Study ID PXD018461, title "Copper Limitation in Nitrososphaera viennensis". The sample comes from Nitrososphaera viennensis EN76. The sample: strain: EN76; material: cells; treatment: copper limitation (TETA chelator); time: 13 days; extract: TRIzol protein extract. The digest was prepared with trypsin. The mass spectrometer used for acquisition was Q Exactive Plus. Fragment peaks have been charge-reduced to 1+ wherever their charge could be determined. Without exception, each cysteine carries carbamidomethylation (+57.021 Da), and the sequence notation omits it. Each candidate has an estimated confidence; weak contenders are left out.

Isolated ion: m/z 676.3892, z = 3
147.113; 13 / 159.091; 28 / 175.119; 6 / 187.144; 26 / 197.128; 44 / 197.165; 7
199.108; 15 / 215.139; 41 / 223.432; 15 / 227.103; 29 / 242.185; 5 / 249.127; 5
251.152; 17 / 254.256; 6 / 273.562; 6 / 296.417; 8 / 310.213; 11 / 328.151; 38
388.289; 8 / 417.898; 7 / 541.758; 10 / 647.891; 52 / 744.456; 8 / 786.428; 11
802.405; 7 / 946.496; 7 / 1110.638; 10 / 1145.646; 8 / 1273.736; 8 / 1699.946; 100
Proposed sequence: unidentified
Observed mass: 2026.146 Da